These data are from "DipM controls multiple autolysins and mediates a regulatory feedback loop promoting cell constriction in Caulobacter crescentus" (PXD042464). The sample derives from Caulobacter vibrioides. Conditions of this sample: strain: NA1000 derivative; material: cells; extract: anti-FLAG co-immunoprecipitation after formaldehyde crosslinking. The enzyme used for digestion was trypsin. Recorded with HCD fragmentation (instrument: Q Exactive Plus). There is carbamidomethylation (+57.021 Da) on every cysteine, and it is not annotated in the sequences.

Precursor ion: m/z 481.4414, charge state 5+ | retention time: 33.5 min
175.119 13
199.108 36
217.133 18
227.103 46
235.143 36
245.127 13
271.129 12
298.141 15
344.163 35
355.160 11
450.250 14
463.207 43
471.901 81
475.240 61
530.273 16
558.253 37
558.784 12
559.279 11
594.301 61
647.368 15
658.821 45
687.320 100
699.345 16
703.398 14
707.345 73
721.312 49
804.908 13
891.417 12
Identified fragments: 175.119 (y1) | 475.240 (y3) | 687.320 (y5) | 344.163 (y5^2+) | 530.273 (y8^2+) | 558.784 (y9^2+) | 594.301 (y10^2+) | 658.821 (y11^2+) | 707.345 (y12^2+) | 471.901 (y12^3+) | 558.253 (b5) | 721.312 (b6) | 891.417 (b8) | 227.103 (b2-NH3) | 355.160 (b3-NH3) | 217.133 (PF-CO internal) | 245.127 (PF internal) | 298.141 (PEA internal)
Proposed peptide: KDQADYIGVPEAGPFKPDHYR [0.99]
Theoretical neutral mass: 2402.1655 Da; Mass error: +2.1 ppm; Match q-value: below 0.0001; Source protein: Adenosylhomocysteinase (ahcY, Q9ABH0); Residues: 442-462; Precursor neutral mass: 2402.171 Da